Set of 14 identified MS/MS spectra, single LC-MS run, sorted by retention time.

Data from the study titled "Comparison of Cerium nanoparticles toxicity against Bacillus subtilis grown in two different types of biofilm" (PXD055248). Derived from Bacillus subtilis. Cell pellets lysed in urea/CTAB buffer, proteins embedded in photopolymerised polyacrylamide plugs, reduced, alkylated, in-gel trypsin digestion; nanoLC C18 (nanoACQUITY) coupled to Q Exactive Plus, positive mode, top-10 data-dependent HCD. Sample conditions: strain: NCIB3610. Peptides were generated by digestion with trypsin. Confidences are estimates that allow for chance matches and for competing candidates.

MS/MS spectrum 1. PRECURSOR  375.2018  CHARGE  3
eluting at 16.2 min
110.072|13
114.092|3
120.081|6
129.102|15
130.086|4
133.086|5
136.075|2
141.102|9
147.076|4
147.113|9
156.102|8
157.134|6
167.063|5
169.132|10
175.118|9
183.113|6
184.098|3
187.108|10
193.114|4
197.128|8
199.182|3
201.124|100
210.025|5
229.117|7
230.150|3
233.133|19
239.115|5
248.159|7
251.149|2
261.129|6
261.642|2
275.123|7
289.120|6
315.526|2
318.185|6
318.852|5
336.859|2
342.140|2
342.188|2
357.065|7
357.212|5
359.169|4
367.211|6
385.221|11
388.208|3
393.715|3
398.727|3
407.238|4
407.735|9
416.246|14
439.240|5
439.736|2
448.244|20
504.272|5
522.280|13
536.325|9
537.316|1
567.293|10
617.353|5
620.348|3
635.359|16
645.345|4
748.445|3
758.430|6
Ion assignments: [(110.07, "imm H"), (129.10, "y1-H2O"), (130.09, "y1-NH3"), (147.11, "y1"), (193.11, "y3++"), (201.12, "a2"), (229.12, "b2"), (230.15, "y2-H2O"), (233.13, "internal-IM[+15.9949]-CO"), (239.12, "internal-HT"), (248.16, "y2"), (251.15, "internal-LH"), (261.13, "internal-IM[+15.9949]"), (261.64, "y4++"), (275.12, "internal-HH"), (318.19, "y5++"), (336.86, "y8+++"), (367.21, "y3-H2O"), (385.22, "y3"), (388.21, "internal-LHH"), (416.25, "y7-CH4SO++"), (439.24, "y7-H2O++"), (439.74, "y7-NH3++"), (448.24, "y7++"), (504.27, "y4-H2O"), (522.28, "y4"), (617.35, "y5-H2O"), (635.36, "y5"), (748.45, "y6")]
Peptide call: DIM[+15.9949]ILHHTK (confident)
Calculated monoisotopic mass: 1122.5856 Da | Error: -1.8 ppm | Cleavages seen: 8 of 8 | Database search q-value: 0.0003 | Precursor neutral mass: 1122.584 Da

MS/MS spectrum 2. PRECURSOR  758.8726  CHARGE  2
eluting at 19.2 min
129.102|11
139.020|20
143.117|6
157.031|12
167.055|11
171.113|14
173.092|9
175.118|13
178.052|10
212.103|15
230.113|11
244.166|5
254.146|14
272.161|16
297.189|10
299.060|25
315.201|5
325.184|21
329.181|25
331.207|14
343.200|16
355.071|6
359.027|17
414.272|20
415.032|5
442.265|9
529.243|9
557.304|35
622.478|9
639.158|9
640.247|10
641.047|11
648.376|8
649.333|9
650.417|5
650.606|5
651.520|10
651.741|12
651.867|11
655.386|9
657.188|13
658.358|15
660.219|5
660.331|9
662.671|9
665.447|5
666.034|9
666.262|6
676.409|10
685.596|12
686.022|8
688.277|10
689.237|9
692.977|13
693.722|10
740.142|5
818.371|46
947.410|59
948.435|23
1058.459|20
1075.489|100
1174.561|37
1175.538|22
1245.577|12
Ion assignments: [(143.12, "a2"), (171.11, "b2"), (173.09, "internal-TA"), (175.12, "y1"), (212.10, "internal-GTA-H2O"), (230.11, "internal-GTA"), (244.17, "a3"), (254.15, "b3-H2O"), (272.16, "b3"), (315.20, "a4"), (325.18, "b4-H2O"), (329.18, "internal-GTAV"), (331.21, "y3"), (343.20, "b4"), (414.27, "a5"), (442.27, "b5"), (529.24, "y9-H2O++"), (557.30, "y5"), (658.36, "y6"), (818.37, "y7"), (947.41, "y8"), (1058.46, "y9-NH3"), (1075.49, "y9"), (1174.56, "y10"), (1245.58, "y11")]
Peptide call: IGTAVQEC[+57.0215]TPEGVR (confident)
Calculated monoisotopic mass: 1515.7351 Da | Error: -3.0 ppm | Cleavages seen: 10 of 13 | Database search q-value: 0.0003 | Precursor neutral mass: 1515.731 Da

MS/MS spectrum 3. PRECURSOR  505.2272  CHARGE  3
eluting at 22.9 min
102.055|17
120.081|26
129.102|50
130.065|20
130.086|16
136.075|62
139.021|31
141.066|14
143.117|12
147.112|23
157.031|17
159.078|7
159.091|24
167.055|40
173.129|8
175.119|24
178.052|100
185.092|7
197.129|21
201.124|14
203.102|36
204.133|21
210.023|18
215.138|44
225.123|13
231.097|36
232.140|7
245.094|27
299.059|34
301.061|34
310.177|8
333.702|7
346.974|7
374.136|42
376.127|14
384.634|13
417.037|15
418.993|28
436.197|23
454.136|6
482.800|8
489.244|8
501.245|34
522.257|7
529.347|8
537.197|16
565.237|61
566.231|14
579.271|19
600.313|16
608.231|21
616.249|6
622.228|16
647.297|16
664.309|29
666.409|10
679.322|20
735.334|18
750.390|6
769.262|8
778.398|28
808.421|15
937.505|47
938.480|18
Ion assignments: [(102.06, "a1"), (136.08, "imm Y"), (175.12, "y1"), (215.14, "a2"), (225.12, "b2-H2O"), (374.14, "internal-PM[+15.9949]E"), (436.20, "y3"), (537.20, "internal-PM[+15.9949]EY"), (565.24, "y4"), (600.31, "y5-CH4SO"), (664.31, "y5"), (735.33, "y6")]
Peptide call: ELPM[+15.9949]EYAVEM[+15.9949]NR (probable)
Calculated monoisotopic mass: 1512.6589 Da | Error: +0.6 ppm | Cleavages seen: 5 of 11 | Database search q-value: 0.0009 | Precursor neutral mass: 1512.660 Da

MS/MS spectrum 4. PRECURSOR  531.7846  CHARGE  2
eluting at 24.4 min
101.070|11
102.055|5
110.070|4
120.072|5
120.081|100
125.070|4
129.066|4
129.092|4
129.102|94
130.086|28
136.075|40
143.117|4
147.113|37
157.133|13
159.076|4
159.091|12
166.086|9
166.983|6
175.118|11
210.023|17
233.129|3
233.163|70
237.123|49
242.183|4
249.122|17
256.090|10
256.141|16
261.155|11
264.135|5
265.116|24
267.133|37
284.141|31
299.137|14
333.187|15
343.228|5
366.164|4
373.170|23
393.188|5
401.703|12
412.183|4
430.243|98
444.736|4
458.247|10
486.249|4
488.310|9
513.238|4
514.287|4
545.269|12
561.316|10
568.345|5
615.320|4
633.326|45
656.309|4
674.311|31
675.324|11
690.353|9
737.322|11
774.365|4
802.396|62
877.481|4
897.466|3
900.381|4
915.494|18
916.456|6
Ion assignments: [(102.06, "imm E"), (120.08, "imm F"), (129.10, "y1-H2O"), (130.09, "y1-NH3"), (147.11, "y1"), (159.09, "imm W"), (233.16, "a2"), (242.18, "internal-LK"), (261.16, "b2"), (264.14, "y4-H2O++"), (333.19, "y2"), (373.17, "internal-KED"), (393.19, "y6-NH3++"), (401.70, "y6++"), (430.24, "y3"), (458.25, "y7++"), (545.27, "y4"), (615.32, "b5-H2O"), (633.33, "b5"), (656.31, "y5-H2O"), (674.31, "y5"), (802.40, "y6"), (897.47, "y7-H2O"), (915.49, "y7"), (916.46, "b7")]
Peptide call: FLKEDPWK (confident)
Calculated monoisotopic mass: 1061.5546 Da | Error: +0.1 ppm | Cleavages seen: 7 of 7 | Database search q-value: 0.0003 | Precursor neutral mass: 1061.555 Da

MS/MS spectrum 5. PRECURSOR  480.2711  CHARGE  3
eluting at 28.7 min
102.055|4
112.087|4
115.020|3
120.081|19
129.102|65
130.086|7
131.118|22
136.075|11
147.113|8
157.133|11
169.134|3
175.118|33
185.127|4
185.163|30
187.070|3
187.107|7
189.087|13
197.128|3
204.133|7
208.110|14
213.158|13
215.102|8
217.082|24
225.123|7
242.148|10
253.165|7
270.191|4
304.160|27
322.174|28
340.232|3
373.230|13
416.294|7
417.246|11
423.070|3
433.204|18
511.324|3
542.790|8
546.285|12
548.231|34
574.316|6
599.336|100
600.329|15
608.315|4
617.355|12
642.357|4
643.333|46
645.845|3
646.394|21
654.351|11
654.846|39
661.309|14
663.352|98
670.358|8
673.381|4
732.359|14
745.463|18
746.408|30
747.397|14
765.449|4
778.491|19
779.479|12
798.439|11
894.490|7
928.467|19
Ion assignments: [(102.06, "imm E"), (112.09, "imm R-NH3"), (157.13, "internal-AI-CO"), (169.13, "internal-PV-CO"), (175.12, "y1"), (185.13, "internal-AI"), (197.13, "internal-PV"), (225.12, "b2-NH3"), (242.15, "b2"), (270.19, "internal-LR"), (304.16, "y2"), (433.20, "y3"), (542.79, "y9++"), (548.23, "y4"), (599.34, "y10++"), (654.35, "y11-H2O++"), (654.85, "y11-NH3++"), (661.31, "y5"), (663.35, "y11++"), (732.36, "y6"), (778.49, "b7"), (928.47, "y8")]
Peptide call: IQLRPVAIDEER (confident)
Calculated monoisotopic mass: 1437.7940 Da | Error: -1.7 ppm | Cleavages seen: 10 of 11 | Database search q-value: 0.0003 | Precursor neutral mass: 1437.791 Da

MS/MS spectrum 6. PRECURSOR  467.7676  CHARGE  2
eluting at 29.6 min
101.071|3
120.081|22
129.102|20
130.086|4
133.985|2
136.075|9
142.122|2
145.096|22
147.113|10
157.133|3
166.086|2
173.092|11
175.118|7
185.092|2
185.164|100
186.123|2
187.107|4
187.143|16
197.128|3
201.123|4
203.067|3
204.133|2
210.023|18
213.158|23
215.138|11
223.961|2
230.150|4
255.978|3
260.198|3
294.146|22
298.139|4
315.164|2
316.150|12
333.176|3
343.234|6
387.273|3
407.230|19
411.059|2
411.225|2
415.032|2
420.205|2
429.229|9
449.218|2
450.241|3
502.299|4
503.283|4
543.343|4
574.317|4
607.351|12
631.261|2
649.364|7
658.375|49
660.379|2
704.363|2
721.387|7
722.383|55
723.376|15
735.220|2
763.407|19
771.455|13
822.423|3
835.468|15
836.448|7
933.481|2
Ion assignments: [(129.10, "y1-H2O"), (130.09, "y1-NH3"), (147.11, "y1"), (185.16, "a2"), (201.12, "internal-SI"), (203.07, "internal-DS"), (213.16, "b2"), (230.15, "y2-CH4SO"), (294.15, "y2"), (298.14, "internal-LDS-H2O"), (316.15, "internal-LDS"), (343.23, "y3-CH4SO"), (407.23, "y3"), (503.28, "y4-NH3"), (607.35, "y5"), (658.38, "y6-CH4SO"), (704.36, "y6-H2O"), (722.38, "y6"), (835.47, "y7")]
Peptide call: VLDSILM[+15.9949]K (confident)
Calculated monoisotopic mass: 933.5205 Da | Error: +0.2 ppm | Cleavages seen: 6 of 7 | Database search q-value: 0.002 | Precursor neutral mass: 933.521 Da

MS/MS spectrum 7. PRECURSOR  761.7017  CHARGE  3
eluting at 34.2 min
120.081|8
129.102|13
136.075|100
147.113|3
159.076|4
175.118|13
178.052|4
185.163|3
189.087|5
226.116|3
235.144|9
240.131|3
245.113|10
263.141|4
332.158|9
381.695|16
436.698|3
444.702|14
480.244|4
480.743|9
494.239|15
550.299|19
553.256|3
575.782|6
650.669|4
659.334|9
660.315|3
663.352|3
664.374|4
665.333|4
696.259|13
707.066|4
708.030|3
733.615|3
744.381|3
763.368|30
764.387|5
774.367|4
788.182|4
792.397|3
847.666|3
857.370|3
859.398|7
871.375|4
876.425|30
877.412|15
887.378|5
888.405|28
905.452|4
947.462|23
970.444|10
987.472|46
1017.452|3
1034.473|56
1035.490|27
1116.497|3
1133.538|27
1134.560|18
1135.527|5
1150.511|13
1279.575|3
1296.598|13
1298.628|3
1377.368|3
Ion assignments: [(120.08, "imm F"), (136.08, "imm Y"), (159.08, "internal-SA"), (175.12, "y1"), (189.09, "b2"), (235.14, "internal-VY-CO"), (263.14, "internal-VY"), (381.70, "y6++"), (444.70, "b8++"), (494.24, "b9++"), (550.30, "y4"), (575.78, "b10++"), (659.33, "b6"), (660.32, "b12-NH3++"), (665.33, "y5"), (744.38, "y6-H2O"), (774.37, "b7"), (859.40, "y7-NH3"), (871.38, "b8-NH3"), (876.43, "y7"), (888.41, "b8"), (947.46, "y8"), (970.44, "b9-NH3"), (987.47, "b9"), (1017.45, "y9-NH3"), (1034.47, "y9"), (1133.54, "y10"), (1279.58, "y11-NH3"), (1296.60, "y11")]
Peptide call: STDKNIDNVYVSANPDFVER (confident)
Calculated monoisotopic mass: 2282.0815 Da | Error: +0.8 ppm | Cleavages seen: 13 of 19 | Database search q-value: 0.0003 | Precursor neutral mass: 2282.083 Da

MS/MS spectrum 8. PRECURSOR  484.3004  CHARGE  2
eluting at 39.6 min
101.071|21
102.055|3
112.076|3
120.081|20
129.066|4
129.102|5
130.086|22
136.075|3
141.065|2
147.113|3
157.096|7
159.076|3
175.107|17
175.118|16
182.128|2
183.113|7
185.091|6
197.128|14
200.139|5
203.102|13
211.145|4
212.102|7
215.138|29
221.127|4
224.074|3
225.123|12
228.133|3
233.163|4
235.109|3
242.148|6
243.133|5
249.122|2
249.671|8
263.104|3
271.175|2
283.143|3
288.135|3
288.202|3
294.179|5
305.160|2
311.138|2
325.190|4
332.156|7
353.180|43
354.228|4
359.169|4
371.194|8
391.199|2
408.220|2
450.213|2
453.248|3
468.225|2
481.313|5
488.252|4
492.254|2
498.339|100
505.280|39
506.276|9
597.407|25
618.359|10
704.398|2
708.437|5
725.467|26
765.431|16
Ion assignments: [(101.07, "imm Q"), (102.06, "a1"), (175.12, "y1"), (197.13, "internal-VP"), (200.14, "internal-QV-CO"), (211.15, "internal-PI"), (215.14, "a2"), (225.12, "b2-H2O"), (228.13, "internal-QV"), (242.15, "internal-LQ"), (243.13, "b2"), (249.67, "y4++"), (271.18, "y2-NH3"), (288.20, "y2"), (353.18, "b3-H2O"), (371.19, "b3"), (481.31, "y4-NH3"), (498.34, "y4"), (597.41, "y5"), (708.44, "y6-NH3"), (725.47, "y6")]
Peptide call: ELQVPIIR (confident)
Calculated monoisotopic mass: 966.5862 Da | Error: +0.0 ppm | Cleavages seen: 5 of 7 | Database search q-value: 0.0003 | Precursor neutral mass: 966.586 Da

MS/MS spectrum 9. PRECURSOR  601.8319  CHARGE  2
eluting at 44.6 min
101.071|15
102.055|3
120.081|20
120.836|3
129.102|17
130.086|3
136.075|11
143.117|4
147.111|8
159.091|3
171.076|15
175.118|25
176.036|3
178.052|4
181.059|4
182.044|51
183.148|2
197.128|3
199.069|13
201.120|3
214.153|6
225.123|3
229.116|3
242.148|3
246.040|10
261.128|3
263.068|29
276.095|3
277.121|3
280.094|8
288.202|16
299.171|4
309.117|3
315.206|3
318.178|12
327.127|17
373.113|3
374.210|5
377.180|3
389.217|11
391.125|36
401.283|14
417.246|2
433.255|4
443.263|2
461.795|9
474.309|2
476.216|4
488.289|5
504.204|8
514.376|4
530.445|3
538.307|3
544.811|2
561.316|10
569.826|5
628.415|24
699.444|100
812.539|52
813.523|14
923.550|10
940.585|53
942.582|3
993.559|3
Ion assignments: [(101.07, "imm Q"), (175.12, "y1"), (199.07, "b2-CH4SO"), (214.15, "internal-QI-CO"), (242.15, "internal-QI"), (263.07, "b2"), (288.20, "y2"), (299.17, "internal-IAN"), (327.13, "b3-CH4SO"), (373.11, "b3-H2O"), (391.13, "b3"), (401.28, "y3"), (476.22, "a4"), (504.20, "b4"), (514.38, "y4"), (569.83, "precursor-CH4SO++"), (628.42, "y5"), (699.44, "y6"), (812.54, "y7"), (923.55, "y8-NH3"), (940.59, "y8")]
Peptide call: DM[+15.9949]QIANLILR (confident)
Calculated monoisotopic mass: 1201.6489 Da | Error: +0.3 ppm | Cleavages seen: 8 of 9 | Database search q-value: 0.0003 | Precursor neutral mass: 1201.649 Da

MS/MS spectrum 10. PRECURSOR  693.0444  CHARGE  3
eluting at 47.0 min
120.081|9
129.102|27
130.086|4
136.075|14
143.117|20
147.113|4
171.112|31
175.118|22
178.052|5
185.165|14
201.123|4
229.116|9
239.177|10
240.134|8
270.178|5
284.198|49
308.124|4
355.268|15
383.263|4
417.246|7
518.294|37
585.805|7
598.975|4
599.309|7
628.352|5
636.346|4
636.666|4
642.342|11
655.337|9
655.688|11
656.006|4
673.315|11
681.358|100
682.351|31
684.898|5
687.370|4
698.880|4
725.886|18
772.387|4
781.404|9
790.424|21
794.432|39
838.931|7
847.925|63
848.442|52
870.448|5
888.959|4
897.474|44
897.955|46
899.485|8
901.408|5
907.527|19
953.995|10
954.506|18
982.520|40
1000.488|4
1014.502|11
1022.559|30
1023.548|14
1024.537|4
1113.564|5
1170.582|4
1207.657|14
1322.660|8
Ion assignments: [(136.08, "imm Y"), (143.12, "a2"), (171.11, "b2"), (175.12, "y1"), (201.12, "internal-DL-CO"), (229.12, "internal-DL"), (270.18, "internal-GLV"), (284.20, "b3"), (355.27, "a4"), (383.26, "b4"), (417.25, "y3"), (518.29, "y4"), (585.81, "b11++"), (642.34, "b12++"), (681.36, "y5"), (687.37, "precursor-NH3+++"), (698.88, "b13++"), (725.89, "y12++"), (781.40, "y13-H2O++"), (790.42, "y13++"), (794.43, "y6"), (838.93, "y14-H2O++"), (847.93, "y14++"), (870.45, "b8"), (888.96, "y15-NH3++"), (897.47, "y15++"), (907.53, "y7"), (954.00, "y16++"), (982.52, "y17++"), (1022.56, "y8"), (1170.58, "b11"), (1207.66, "y10")]
Peptide call: LGLVDEKDGKDLLYTLER (confident)
Calculated monoisotopic mass: 2076.1103 Da | Error: +0.5 ppm | Cleavages seen: 14 of 17 | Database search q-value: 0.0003 | Precursor neutral mass: 2076.111 Da

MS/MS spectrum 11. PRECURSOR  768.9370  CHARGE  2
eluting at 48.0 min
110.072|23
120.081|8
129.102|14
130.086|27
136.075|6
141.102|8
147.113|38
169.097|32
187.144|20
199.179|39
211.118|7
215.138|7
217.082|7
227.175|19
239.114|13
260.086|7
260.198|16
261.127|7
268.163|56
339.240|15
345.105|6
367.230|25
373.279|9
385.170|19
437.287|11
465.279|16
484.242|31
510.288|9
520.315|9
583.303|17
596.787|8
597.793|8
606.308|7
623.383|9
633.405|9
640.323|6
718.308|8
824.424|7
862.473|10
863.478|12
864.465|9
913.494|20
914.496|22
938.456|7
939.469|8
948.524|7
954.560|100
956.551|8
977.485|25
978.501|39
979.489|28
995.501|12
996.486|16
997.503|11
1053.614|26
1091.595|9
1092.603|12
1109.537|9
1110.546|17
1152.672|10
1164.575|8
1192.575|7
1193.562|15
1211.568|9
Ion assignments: [(129.10, "y1-H2O"), (130.09, "y1-NH3"), (147.11, "y1"), (217.08, "b2"), (268.16, "internal-PAV"), (385.17, "b4"), (484.24, "b5"), (510.29, "internal-PAVIE"), (583.30, "b6"), (954.56, "y9"), (1053.61, "y10"), (1092.60, "b11")]
Peptide call: TDPAVVPAVIEIANK (probable)
Calculated monoisotopic mass: 1535.8559 Da | Error: +2.3 ppm | Cleavages seen: 6 of 14 | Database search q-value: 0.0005 | Precursor neutral mass: 1535.859 Da

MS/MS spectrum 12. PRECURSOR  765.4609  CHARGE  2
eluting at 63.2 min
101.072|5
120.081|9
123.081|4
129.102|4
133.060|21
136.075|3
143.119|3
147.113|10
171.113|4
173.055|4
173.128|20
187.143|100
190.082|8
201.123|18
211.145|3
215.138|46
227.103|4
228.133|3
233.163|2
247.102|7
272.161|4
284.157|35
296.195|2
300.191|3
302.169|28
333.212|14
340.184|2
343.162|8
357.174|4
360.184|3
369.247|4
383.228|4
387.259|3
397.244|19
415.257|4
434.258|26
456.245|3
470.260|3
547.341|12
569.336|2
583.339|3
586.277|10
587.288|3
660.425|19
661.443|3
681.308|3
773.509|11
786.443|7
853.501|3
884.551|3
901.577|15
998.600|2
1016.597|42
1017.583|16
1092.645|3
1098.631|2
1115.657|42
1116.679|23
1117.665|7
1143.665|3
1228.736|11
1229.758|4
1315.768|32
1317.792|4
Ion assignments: [(101.07, "imm Q"), (129.10, "y1-H2O"), (147.11, "y1"), (173.13, "internal-LS-CO"), (187.14, "a2"), (201.12, "internal-LS"), (215.14, "b2"), (284.16, "b3-H2O"), (300.19, "internal-SIV"), (302.17, "b3"), (333.21, "y3"), (343.16, "internal-VDQ"), (357.17, "internal-DQI"), (387.26, "y7++"), (397.24, "b4-H2O"), (415.26, "b4"), (434.26, "y4"), (456.25, "internal-IVDQ"), (470.26, "internal-DQIL"), (547.34, "y5"), (660.43, "y6"), (773.51, "y7"), (884.55, "y8-NH3"), (901.58, "y8"), (1016.60, "y9"), (1098.63, "y10-NH3"), (1115.66, "y10"), (1228.74, "y11"), (1315.77, "y12")]
Peptide call: TLSIVDQILITSVK (confident)
Calculated monoisotopic mass: 1528.9076 Da | Error: -0.2 ppm | Cleavages seen: 11 of 13 | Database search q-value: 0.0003 | Precursor neutral mass: 1528.907 Da

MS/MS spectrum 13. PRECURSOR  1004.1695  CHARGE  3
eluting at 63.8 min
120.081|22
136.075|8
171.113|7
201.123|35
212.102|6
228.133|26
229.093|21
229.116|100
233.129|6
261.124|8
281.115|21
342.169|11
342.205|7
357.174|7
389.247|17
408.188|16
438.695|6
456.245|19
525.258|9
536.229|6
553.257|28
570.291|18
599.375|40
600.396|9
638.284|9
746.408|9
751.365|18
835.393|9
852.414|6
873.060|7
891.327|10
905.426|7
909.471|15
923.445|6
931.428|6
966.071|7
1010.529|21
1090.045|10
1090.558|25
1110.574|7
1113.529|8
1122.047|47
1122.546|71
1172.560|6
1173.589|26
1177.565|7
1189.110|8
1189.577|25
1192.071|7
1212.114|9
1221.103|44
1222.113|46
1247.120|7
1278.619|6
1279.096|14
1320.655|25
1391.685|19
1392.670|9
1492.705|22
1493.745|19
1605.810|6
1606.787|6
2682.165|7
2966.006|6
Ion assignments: [(120.08, "imm F"), (136.08, "imm Y"), (201.12, "a2"), (212.10, "internal-NP"), (228.13, "internal-LN"), (229.09, "internal-NN"), (229.12, "b2"), (261.12, "internal-PY"), (342.21, "b3"), (357.17, "internal-ELN"), (389.25, "y3"), (408.19, "internal-PYF"), (456.25, "b4"), (553.26, "b5-NH3"), (570.29, "b5"), (599.38, "y5"), (746.41, "y6"), (751.37, "b7-NH3"), (909.47, "y7"), (1010.53, "y8"), (1090.05, "y18-CH4SO++"), (1113.53, "y18-NH3++"), (1122.05, "y18++"), (1122.55, "y18++ isotope"), (1172.56, "y19++"), (1173.59, "y9"), (1212.11, "y20-H2O++"), (1221.10, "y20++"), (1320.66, "y10"), (1391.69, "y11"), (1605.81, "y13")]
Peptide call: VELNNPTPYFTELTAFYTYM[+15.9949]PINKK (confident)
Calculated monoisotopic mass: 3009.4834 Da | Error: +1.1 ppm | Cleavages seen: 15 of 24 | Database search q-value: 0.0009 | Precursor neutral mass: 3009.487 Da

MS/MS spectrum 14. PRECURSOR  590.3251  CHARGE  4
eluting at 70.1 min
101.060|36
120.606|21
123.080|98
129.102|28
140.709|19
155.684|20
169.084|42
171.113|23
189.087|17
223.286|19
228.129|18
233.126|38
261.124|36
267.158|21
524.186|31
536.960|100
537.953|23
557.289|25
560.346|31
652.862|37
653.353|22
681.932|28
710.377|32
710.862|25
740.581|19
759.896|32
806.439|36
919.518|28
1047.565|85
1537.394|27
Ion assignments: [(129.10, "y1-H2O"), (557.29, "b5"), (560.35, "y5"), (652.86, "y13++"), (653.35, "b6-NH3"), (710.38, "y14++"), (759.90, "y15++"), (1047.57, "y10")]
Peptide call: LNDTLIAVVDTGVDSTLADLKGK (probable)
Calculated monoisotopic mass: 2357.2690 Da | Error: +1.0 ppm | Cleavages seen: 6 of 22 | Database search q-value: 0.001 | Precursor neutral mass: 2357.271 Da